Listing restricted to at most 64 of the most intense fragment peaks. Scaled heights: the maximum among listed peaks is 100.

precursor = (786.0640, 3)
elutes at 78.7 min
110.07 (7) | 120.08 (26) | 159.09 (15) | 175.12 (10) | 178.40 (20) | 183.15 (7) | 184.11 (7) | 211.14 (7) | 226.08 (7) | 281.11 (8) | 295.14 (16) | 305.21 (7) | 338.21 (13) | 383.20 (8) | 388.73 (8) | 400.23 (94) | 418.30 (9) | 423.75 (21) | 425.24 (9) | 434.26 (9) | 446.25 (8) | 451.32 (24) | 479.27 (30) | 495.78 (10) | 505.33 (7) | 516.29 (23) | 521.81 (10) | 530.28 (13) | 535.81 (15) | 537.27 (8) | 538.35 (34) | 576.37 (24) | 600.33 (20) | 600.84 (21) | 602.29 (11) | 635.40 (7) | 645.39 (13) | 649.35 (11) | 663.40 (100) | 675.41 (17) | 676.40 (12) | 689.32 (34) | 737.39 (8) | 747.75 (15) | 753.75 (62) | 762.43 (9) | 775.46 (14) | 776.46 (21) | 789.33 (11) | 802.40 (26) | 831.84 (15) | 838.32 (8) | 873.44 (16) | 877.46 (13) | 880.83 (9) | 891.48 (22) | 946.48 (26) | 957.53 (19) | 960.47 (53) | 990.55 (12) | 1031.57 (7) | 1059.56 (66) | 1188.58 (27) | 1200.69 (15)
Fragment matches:
m/z 175.12: y1 +R
m/z 400.23: y3 +PQ
m/z 602.29: y5 +SD
m/z 689.32: y6 +S
m/z 802.40: y7 +L
m/z 873.44: y8 +A
m/z 960.47: y9 +S
m/z 1188.58: y11 +EV
m/z 418.30: b1 +(tmtpro)-L
m/z 505.33: b2 +S
m/z 576.37: b3 +A
m/z 663.40: b4 +S
m/z 383.20: y3-NH3
m/z 645.39: b4-H2O
m/z 957.53: b7-H3PO4
m/z 635.40: a4
m/z 305.21: whole tag
Candidates:
#1 (tmtpro)-LSASPS(ph)QIEVSALSSDPQR: 95%
Calculated monoisotopic mass: 2355.1644 Da
Precursor mass error: +2.5 ppm
Explained intensity: 38%
Source protein: Solute carrier organic anion transporter family member 4C1 (SLCO4C1, Q6ZQN7)
Location: 23-41
Observed mass: 2355.170 Da
Residues whose order the peaks leave open: P5-I8, E9-V10, S15-D16, P17-Q18

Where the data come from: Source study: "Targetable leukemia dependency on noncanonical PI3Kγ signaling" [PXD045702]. Sample from Homo sapiens. Urea lysis, reduction/alkylation, LysC/trypsin digestion, TMTpro-18plex labelling, Fe-NTA phosphopeptide enrichment (mini-phos), StageTip desalting; nanoLC on Accucore C18 column, Orbitrap Fusion Lumos with FAIMSpro, high-resolution MS2. Sample details: extract: phosphopeptide enrichment (Fe-NTA). The enzyme used for digestion was trypsin. Run on Orbitrap Fusion Lumos, fragmented with HCD.